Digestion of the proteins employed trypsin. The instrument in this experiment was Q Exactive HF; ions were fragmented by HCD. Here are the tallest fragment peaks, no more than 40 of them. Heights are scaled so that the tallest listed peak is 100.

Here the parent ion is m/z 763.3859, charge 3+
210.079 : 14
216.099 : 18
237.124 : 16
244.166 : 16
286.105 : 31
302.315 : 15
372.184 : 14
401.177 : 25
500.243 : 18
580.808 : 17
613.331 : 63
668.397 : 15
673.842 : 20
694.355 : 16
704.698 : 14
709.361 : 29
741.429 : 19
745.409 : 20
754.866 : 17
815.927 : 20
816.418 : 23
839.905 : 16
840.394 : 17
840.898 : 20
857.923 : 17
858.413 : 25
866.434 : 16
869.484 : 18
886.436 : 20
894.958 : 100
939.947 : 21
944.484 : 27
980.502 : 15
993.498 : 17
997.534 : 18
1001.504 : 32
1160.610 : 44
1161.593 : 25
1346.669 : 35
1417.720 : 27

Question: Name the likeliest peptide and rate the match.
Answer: {"ASQNVGTNVAWYQQKPGQSPK": "confident"}

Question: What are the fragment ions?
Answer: [(216.099, "internal-SQ"), (244.166, "y2"), (372.184, "internal-NVGT"), (401.177, "b4"), (500.243, "b5"), (580.808, "y10^2"), (613.331, "y6"), (673.842, "y11^2"), (709.361, "y12^2"), (741.429, "y7"), (815.927, "y14^2"), (857.923, "y15-NH3^2"), (866.434, "y15^2"), (869.484, "y8"), (886.436, "y16-NH3^2"), (894.958, "y16^2"), (944.484, "y17^2"), (980.502, "y9-NH3"), (997.534, "y9"), (1001.504, "y18^2"), (1160.610, "y10"), (1346.669, "y11"), (1417.720, "y12")]

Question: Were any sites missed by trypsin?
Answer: There are none.